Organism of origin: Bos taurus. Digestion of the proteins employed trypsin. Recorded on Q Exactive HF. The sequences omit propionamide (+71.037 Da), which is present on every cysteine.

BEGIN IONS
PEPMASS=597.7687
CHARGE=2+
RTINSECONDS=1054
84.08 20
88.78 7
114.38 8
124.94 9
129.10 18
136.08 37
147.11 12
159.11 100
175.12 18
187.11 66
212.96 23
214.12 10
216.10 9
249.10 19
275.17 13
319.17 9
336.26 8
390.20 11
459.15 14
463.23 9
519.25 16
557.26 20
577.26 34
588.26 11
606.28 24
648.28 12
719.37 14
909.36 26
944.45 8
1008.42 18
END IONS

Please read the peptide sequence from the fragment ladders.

The precursor sits at m/z 597.7687 with charge 2+, so the neutral mass is 1193.523 Da.

y ladder, read from the C-terminal end, beginning with water plus a proton (19.018):
y1 147.11: +128.09 = K
y2 275.17: +128.06 = Q
y3 390.20: +115.03 = D
y4 519.25: +129.05 = E
y5 648.28: +129.03 = E
y7 909.36: +261.08 = maybe C(+71.04) + S, or M(+15.99) + N; order not shown
y8 1008.42: +99.06 = V
From: last y ion; to: whole peptide (MH+); difference: 186.11 = maybe S + V; order not shown

That gives [186.11]V[261.08]EEDQK; these steps do not settle the rest.

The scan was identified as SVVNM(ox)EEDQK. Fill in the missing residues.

SV weighs 186.100, for the gap of 186.11.
NM(ox) weighs 261.078, for the gap of 261.08.
Calculated mass 1193.523 Da; observed 1193.523 Da.

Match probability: 99%
Assigned peaks: y1 147.11 | y2 275.17 | y3 390.20 | y4 519.25 | y5 648.28 | y7 909.36 | y8 1008.42 | b2 187.11 | y1-H2O 129.10 | a2 159.11 | int(VN) 214.12 | K-NH3 immonium 84.08